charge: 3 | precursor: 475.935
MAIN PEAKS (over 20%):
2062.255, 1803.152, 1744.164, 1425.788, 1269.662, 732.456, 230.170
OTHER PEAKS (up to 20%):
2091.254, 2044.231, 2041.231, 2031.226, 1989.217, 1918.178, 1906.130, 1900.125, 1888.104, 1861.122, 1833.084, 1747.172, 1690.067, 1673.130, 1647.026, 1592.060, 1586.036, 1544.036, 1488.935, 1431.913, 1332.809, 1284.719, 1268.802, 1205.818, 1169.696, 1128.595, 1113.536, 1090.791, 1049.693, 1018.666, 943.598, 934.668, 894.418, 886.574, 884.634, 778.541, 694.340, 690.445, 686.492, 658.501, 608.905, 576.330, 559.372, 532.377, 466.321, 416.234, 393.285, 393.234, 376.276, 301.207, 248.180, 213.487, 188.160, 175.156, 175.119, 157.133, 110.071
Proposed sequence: (+229.16)-YWDAEK(+229.16)R - 0.90
Elemental formula: C60[13C]8H102N14[15N]2O17
Theoretical neutral mass: 1424.7818 Da
Matched intensity: 23%
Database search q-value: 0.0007
Organism: Homo sapiens
Observed mass: 1424.783 Da
Order taken from the database: W2-D3, A4-E5
Explained peaks: precursor 1425.788, tag ion 230.170, y4 732.456, b3 694.340, y2 532.377, y1 175.119, b1 393.234, b5 894.418

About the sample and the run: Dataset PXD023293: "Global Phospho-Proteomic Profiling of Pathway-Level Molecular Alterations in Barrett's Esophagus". Sample source (organism): Homo sapiens. Sample conditions: material: esophageal biopsy; multiplexed: Barrett's esophagus, paired adjacent normal and non-Barrett's control biopsies. The sample was digested using trypsin. Instrument | Q Exactive HF-X. Fragment peaks have been charge-reduced to 1+ wherever their charge could be determined.